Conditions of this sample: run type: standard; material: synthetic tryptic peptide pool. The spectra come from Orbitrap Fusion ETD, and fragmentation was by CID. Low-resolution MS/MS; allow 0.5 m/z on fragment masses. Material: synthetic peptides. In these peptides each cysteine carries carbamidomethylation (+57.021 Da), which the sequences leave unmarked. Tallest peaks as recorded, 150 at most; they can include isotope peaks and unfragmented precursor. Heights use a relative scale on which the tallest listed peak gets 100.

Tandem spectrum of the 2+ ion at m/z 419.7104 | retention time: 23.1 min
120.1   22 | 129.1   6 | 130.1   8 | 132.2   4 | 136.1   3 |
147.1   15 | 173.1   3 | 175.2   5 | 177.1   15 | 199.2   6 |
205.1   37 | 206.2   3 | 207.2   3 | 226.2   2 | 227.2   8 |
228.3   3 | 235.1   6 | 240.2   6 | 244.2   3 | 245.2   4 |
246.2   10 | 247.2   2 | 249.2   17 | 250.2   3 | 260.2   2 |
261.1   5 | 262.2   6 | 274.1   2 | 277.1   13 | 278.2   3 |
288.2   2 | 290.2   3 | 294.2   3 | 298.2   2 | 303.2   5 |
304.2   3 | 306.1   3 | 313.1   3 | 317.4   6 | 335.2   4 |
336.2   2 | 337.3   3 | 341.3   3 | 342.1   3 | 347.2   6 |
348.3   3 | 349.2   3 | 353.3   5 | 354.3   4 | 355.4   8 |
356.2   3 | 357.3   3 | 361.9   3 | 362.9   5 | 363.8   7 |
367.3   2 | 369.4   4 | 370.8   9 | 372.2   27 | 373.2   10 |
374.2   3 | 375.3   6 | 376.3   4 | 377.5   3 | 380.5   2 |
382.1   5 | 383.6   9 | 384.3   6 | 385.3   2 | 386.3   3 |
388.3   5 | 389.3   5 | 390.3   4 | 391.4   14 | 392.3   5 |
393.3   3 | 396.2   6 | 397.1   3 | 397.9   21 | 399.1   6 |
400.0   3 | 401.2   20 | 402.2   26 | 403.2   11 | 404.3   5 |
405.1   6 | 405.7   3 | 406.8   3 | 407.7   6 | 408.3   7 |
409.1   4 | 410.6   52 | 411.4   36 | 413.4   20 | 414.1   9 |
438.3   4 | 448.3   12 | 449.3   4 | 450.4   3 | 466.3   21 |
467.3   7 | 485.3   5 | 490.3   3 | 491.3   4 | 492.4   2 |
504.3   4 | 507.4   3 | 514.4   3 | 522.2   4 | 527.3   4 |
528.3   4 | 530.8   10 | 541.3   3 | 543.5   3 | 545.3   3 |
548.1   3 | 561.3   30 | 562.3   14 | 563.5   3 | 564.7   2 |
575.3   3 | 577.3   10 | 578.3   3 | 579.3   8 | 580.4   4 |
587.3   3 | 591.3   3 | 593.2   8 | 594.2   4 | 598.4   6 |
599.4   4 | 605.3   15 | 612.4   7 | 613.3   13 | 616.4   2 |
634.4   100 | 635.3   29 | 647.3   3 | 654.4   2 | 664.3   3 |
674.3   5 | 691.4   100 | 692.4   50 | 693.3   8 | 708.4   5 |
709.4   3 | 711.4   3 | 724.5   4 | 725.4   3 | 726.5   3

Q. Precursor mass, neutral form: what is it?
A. 837.406 Da [(m/z − 1.00728) × 2].

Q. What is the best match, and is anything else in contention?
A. FGGEMAVK, high

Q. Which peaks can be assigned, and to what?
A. y1 at 147.1, a2 at 177.1, b2 at 205.1, y2 at 246.2, b3 at 262.2, y3 at 317.4, b4 at 391.4, precursor-H2O²⁺ at 410.6, y4 at 448.3, y4+i at 449.3, b6-H2O at 575.3, y5 at 577.3, y5+i at 578.3, b6 at 593.2, b6+i at 594.2, y6 at 634.4, y6+i at 635.3, y7 at 691.4

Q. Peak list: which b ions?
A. b2, b3, b4 and b6.